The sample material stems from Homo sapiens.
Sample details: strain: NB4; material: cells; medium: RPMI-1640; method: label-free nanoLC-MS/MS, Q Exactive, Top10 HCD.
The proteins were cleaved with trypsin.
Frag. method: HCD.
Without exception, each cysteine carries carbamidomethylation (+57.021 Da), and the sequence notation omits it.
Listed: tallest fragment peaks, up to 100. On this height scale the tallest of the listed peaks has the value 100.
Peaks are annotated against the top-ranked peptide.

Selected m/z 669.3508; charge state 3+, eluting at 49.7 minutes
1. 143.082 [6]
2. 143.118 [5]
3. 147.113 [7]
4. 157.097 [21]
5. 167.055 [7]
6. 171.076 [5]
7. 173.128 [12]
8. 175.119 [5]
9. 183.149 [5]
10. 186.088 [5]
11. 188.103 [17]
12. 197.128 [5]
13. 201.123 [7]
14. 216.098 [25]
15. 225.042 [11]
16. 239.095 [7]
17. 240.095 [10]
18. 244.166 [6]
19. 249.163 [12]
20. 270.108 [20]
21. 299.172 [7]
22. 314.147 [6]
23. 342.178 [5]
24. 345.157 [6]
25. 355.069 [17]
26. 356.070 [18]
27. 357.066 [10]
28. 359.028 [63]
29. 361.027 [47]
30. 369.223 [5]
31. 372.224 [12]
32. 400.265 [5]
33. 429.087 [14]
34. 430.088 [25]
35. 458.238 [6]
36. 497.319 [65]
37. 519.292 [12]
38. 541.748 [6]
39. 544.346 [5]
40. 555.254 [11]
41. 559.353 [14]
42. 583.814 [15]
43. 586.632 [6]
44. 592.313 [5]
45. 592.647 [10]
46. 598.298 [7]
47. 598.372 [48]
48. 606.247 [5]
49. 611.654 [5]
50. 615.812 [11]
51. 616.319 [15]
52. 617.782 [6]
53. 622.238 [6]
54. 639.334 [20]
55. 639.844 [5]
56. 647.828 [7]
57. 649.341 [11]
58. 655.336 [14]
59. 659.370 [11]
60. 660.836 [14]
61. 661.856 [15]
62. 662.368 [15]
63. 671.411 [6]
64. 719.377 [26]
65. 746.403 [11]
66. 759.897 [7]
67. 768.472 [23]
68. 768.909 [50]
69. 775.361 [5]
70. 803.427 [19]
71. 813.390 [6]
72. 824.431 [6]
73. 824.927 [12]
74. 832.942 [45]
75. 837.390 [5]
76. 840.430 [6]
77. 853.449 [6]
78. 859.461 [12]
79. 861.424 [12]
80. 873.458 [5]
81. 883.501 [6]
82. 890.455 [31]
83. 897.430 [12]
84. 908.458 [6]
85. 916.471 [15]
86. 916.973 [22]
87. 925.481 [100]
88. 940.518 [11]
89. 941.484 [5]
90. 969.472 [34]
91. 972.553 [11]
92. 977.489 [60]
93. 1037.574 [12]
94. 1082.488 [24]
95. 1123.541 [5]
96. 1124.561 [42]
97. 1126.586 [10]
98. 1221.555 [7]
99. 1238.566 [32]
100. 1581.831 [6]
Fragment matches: y17^2 at 925.481, y4 at 497.319, y14^2 at 768.909, y5 at 598.372, y15^2 at 832.942, b8 at 969.472, b11 at 1238.566, y13^2 at 719.377, y7 at 768.472, y17-17^2 at 916.973, b1 at 157.097, int. PGD at 270.108, y12^2 at 661.856, y17-18^2 at 916.471, y11^2 at 583.814, y10 at 1037.574, y10^2 at 519.292, y4^2 at 249.163, y9 at 940.518, y1 at 147.113, b11-17 at 1221.555, y14-18^2 at 759.897, b7 at 840.430, int. GQQ at 314.147, y15-17^2 at 824.431, y8 at 883.501, y3 at 400.265, a8 at 941.484, b3 at 342.178, int. GQ at 186.088, b10 at 1123.541
Rank 1: [+43.0058]-IGQQVDREPGDVATPPRK
Confidence: secure
Modifications: carbamylation on the N-terminus
Formula: C84H140N28O29
Precursor mass error: -1.8 ppm
Matched intensity: 43%
Bond coverage: 14 of 17
Protein match: Origin recognition complex subunit 6 (ORC6, Q9Y5N6)
Organism: Homo sapiens